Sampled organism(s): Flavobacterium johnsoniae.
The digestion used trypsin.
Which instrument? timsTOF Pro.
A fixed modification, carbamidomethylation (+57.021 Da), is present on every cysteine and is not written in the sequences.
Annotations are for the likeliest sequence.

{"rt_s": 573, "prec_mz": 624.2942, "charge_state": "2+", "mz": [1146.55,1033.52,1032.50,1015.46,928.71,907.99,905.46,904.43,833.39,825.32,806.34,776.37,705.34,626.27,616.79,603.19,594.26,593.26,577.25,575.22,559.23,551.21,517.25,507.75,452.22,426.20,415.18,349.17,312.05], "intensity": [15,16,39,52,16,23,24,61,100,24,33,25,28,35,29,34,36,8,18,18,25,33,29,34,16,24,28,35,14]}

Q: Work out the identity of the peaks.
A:
  349.17 y3
  507.75 y10-H2O++
  575.22 y5-NH3
  705.34 y6
  776.37 y7
  833.39 y8
  904.43 y9
  1015.46 y10-NH3
  1032.50 y10

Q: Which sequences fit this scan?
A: NTQAGALQDSDK
Match probability: 0.99

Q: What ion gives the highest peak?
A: That's y8 at m/z 833.39, in other words the last 8 residues (GALQDSDK), charge 1+.

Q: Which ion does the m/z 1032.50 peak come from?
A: m/z 1032.50 is due to y10, that is, the last 10 residues (QAGALQDSDK), charge 1+.

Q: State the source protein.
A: Cell surface protein SprA (BKM63_09260, A0A1J7BT01), residues 659 to 670 (shared; other genes: 1).

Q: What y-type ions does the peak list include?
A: y3, y6, y7, y8, y9 and y10.